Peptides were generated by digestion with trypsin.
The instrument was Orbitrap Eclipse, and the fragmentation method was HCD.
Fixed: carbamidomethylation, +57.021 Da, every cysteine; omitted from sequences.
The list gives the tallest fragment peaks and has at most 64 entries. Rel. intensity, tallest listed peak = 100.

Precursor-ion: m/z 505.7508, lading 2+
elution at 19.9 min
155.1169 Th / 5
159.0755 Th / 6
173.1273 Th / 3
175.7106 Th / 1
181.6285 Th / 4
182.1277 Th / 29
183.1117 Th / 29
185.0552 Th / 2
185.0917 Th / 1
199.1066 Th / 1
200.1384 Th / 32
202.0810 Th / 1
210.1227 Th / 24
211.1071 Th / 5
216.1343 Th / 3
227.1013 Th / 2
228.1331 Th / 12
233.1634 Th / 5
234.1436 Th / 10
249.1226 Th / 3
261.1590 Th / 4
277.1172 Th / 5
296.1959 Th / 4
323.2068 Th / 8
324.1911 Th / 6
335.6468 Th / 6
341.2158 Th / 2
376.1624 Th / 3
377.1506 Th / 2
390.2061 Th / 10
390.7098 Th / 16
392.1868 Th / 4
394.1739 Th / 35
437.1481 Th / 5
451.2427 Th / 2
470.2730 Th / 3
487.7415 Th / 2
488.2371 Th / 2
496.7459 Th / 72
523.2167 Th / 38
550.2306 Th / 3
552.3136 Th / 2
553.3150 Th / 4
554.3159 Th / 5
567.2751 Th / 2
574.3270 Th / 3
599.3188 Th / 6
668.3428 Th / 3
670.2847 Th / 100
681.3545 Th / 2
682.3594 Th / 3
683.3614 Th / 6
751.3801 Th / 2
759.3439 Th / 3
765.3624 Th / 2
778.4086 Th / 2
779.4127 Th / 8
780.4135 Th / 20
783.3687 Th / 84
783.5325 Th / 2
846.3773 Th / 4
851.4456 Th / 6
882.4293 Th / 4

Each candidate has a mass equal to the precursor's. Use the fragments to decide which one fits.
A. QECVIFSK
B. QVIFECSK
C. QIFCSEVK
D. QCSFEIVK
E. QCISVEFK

Option B: QVIFECSK. Matched b and y ions: 2 for A, 10 for B, 1 for C, 1 for D and 1 for E.

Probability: 99%
Matched peaks:
  234.1436 y2
  394.1739 y3
  523.2167 y4
  670.2847 y5
  335.6468 y5++
  783.3687 y6
  392.1868 y6++
  882.4293 y7
  228.1331 b2
  341.2158 b3
  216.1343 y2-H2O
  376.1624 y3-H2O
  377.1506 y3-NH3
  765.3624 y6-H2O
  210.1227 b2-H2O
  211.1071 b2-NH3
  323.2068 b3-H2O
  324.1911 b3-NH3
  470.2730 b4-H2O
  599.3188 b5-H2O
  759.3439 b6-H2O
  846.3773 b7-H2O
  200.1384 a2
  496.7459 prec-H2O++
  233.1634 IF-CO internal
  249.1226 FE-CO internal
  261.1590 IF internal
  277.1172 FE internal
  437.1481 FEC internal
  550.2306 IFEC internal